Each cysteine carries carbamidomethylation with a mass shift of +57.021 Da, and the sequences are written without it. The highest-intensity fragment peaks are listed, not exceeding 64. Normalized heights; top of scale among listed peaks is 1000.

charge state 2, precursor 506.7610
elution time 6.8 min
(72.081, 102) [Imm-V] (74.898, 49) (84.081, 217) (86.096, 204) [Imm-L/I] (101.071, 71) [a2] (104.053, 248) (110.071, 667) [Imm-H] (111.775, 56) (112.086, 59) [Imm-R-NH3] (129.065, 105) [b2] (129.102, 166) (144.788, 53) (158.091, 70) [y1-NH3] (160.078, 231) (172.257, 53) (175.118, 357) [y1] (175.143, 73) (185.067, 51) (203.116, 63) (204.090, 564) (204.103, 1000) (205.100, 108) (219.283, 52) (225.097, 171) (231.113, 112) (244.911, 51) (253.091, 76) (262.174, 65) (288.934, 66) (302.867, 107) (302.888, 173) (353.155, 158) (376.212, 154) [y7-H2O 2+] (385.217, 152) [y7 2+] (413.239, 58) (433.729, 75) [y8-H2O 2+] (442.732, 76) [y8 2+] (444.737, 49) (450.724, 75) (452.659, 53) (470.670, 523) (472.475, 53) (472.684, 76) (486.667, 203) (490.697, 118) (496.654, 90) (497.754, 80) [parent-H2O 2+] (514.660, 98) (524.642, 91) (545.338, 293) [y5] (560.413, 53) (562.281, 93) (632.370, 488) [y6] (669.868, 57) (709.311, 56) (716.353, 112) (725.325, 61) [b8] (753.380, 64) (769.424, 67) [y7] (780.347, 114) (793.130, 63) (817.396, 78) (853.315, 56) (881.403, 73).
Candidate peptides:
  GADHSSVAIR - 0.99
PTMs: none | Formula: C41H69N15O15 | Calculated mass: 1011.5098 Da | Matched intensity: 33% | Protein: Putative mitochondrial transporter UCP3 (Ucp3, P56501) | Location: 107-116 | Neutral mass: 1011.507 Da

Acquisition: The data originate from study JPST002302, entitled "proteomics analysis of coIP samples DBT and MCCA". The sample is from Mus musculus. Sample details: genotype: wild type; treatment: anti-DBT antibody pull-down. Peptides were produced with trypsin as the protease. For these measurements the instrument was Q Exactive and fragmentation was done by HCD.